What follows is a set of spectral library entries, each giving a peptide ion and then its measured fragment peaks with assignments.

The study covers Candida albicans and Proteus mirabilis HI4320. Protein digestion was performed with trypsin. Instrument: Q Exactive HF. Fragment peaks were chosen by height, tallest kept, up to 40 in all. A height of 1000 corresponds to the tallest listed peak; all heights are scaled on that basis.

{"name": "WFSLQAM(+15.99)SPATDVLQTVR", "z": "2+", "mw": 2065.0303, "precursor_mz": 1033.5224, "mz": [120.081, 129.103, 130.065, 155.081, 159.091, 170.061, 173.129, 175.119, 201.123, 216.673, 234.128, 242.150, 244.112, 289.134, 306.160, 329.182, 330.112, 334.155, 358.156, 375.234, 386.151, 400.217, 403.177, 421.186, 503.294, 516.264, 616.377, 715.448, 830.472, 931.521, 1099.609, 1101.603, 1186.638, 1269.669, 1270.663, 1333.677, 1340.713, 1405.700, 1468.767, 1469.767], "y": [261, 131, 246, 132, 516, 134, 333, 536, 247, 185, 323, 291, 123, 564, 586, 210, 165, 456, 178, 266, 287, 143, 512, 621, 296, 117, 195, 620, 171, 134, 1000, 149, 649, 274, 291, 122, 555, 194, 129, 161], "ann": ["immonium F", "", "", "", "immonium W", "", "SL-CO internal", "y1", "SL internal", "", "", "LQ internal", "", "", "a2", "SLQ internal", "", "b2", "", "y3", "", "SLQA internal", "b3-H2O", "b3", "y4", "b4-H2O", "y5", "y6", "y7", "y8", "y10", "", "y11", "", "", "y12", "y13-CH4SO", "", "y14-CH4SO", "y14-CH4SO isotope"]}
Estimated confidence: firm